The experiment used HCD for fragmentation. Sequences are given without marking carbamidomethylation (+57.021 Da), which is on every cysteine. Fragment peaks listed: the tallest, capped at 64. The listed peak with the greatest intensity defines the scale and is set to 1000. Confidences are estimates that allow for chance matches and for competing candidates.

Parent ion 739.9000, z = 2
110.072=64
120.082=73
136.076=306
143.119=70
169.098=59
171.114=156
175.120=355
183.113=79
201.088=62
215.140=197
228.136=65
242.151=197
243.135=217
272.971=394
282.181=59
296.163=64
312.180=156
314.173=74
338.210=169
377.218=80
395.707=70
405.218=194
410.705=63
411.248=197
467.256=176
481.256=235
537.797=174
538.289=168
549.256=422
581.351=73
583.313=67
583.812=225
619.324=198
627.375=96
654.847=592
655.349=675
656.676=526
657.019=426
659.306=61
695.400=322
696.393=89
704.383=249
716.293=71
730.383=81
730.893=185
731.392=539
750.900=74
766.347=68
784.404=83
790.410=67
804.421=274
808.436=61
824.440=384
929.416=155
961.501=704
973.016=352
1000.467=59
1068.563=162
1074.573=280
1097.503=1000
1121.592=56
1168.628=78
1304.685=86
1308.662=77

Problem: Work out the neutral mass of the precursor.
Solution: 1477.785 Da, calculated as (m/z − 1.00728) × 2.

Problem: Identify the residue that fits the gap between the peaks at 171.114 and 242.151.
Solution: Measured gap 71.037 versus residue mass 71.037: a match to alanine (A).

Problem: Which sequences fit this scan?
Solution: AVAYLHENGIVHR
Probability: 99%

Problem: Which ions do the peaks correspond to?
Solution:
m/z 110.072: imm. H
m/z 136.076: imm. Y
m/z 143.119: a2
m/z 171.114: b2
m/z 175.120: y1
m/z 242.151: b3
m/z 312.180: y2
m/z 377.218: a4
m/z 405.218: b4
m/z 411.248: y3
m/z 481.256: y8^2+
m/z 537.797: y9^2+
m/z 581.351: y5
m/z 619.324: y10^2+
m/z 654.847: y11^2+
m/z 655.349: y11^2+ iso1
m/z 695.400: y6
m/z 704.383: y12^2+
m/z 730.893: precursor-H2O^2+
m/z 731.392: precursor-NH3^2+
m/z 784.404: b7
m/z 824.440: y7
m/z 961.501: y8
m/z 1068.563: b10
m/z 1074.573: y9
m/z 1304.685: b12